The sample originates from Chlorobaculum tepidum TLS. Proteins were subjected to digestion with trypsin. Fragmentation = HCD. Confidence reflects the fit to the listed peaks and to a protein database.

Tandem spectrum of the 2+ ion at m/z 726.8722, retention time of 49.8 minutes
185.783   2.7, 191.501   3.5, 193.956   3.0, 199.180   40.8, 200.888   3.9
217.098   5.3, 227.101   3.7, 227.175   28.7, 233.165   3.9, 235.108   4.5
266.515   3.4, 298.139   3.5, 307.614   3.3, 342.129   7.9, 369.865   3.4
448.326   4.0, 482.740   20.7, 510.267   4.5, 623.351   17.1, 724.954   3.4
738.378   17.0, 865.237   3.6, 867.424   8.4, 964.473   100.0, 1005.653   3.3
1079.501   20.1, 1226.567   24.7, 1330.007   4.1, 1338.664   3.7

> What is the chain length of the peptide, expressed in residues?
12 residues.

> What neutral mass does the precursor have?
By the relation M = (m/z − 1.00728) × 2, M is 1451.730 Da.

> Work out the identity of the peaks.
510.27 y4, 623.35 y5, 738.38 y6, 867.42 y7, 964.47 y8, 482.74 y8(2+), 1079.50 y9, 1226.57 y10, 227.18 b2, 199.18 a2, 217.10 SF-18 internal, 227.10 PE internal, 235.11 SF internal, 342.13 DPE internal

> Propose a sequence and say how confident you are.
LLFDPEDITSFR, secure

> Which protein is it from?
BchE/P-methylase family protein (CT0072, Q8KG96), residues 384 to 395.

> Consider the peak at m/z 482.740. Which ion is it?
The peak at m/z 482.740 is y8(2+): the last 8 residues (PEDITSFR), charge 2+.